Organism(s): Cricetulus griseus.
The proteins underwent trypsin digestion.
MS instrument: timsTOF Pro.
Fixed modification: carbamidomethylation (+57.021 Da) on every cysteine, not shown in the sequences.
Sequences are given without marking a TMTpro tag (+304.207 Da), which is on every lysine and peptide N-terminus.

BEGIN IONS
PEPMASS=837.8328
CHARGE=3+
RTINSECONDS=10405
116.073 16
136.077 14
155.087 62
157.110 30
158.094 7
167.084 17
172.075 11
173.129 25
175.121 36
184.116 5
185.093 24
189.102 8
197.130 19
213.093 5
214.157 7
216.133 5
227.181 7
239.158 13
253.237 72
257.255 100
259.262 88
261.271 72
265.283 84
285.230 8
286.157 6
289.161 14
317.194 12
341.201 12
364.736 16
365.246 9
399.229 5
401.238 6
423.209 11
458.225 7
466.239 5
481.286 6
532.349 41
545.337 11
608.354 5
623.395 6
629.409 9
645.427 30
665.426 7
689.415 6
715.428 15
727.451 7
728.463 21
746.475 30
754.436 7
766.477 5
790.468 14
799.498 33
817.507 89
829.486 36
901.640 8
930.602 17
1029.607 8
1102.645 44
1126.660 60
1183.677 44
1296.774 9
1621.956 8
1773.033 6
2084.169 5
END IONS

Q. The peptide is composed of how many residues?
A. Residues: 22.

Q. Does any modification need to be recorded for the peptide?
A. None to report.

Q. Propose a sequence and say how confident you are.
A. VQITAIGDILGPSINGLGSLIR (0.99)

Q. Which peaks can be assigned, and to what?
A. y1 (175.121), y5 (545.337), y8 (829.486), y10 (1029.607), y11 (1126.660), y12 (1183.677), y13 (1296.774), b2 (532.349), b3 (645.427), b4 (746.475), b5 (817.507), b6 (930.602), b8 (1102.645), y1-18 (157.110), y1-17 (158.094), y15-17(2+) (754.436), b4-18 (728.463), b5-18 (799.498)